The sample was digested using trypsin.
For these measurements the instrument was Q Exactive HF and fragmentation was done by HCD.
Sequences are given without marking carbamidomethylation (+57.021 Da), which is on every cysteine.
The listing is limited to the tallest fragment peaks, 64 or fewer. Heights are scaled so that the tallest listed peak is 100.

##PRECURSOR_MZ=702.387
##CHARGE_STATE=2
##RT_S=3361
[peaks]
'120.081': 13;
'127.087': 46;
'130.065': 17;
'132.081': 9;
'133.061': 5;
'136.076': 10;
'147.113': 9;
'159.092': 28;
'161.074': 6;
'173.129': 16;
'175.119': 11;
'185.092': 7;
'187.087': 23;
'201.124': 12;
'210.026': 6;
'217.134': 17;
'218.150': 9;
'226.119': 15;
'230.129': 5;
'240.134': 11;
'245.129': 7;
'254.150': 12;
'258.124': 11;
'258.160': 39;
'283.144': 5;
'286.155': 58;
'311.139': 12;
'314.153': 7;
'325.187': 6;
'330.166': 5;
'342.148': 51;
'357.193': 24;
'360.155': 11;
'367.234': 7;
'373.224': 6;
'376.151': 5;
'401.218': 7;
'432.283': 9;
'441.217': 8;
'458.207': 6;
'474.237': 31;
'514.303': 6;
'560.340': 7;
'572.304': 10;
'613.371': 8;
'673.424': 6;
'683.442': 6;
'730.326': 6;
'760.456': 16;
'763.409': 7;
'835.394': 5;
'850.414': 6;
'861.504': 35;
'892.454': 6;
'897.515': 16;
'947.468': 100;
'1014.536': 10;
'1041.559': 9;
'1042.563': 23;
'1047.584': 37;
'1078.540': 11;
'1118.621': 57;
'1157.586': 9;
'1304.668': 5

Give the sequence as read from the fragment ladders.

The precursor m/z of 702.387 at charge 2+ translates to a neutral mass of 1402.759 Da.

Beginning at water plus a proton (19.018), read the y ions from the C-terminus:
y1 147.113: +128.095 = K
y2 218.150: +71.037 = A
y4 432.283: +214.133 = a gap consistent with L/I + T
y5 560.340: +128.057 = Q
y6 673.424: +113.084 = L/I
y7 760.456: +87.032 = S
y8 861.504: +101.048 = T
y9 1047.584: +186.080 = W
y10 1118.621: +71.037 = A
Gap between the last y ion and the whole peptide (MH+): 285.15 = a gap consistent with E + R, or V + W

Series: b; read from: N-terminus; start: a proton (1.007):
b2 286.155: +285.148 = a gap consistent with E + R, or V + W
b3 357.193: +71.038 = A

Combined: <gap 285.148>AWTSLQ<gap 214.133>AK. These steps give only the mass of each gap. L = Leu or Ile.

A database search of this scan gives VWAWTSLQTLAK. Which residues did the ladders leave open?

Gap 285.148 -> VW (285.148)
Gap 214.133 -> TL (214.132)
Its calculated mass is 1402.761 Da, and the precursor gives 1402.759.

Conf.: 99%
Interpreted peaks: 147.113 [y1]; 159.092 [immonium W]; 201.124 [y2-NH3]; 218.150 [y2]; 258.160 [a2]; 286.155 [b2]; 357.193 [b3]; 432.283 [y4]; 560.340 [y5]; 673.424 [y6]; 760.456 [y7]; 861.504 [y8]; 1047.584 [y9]; 1118.621 [y10]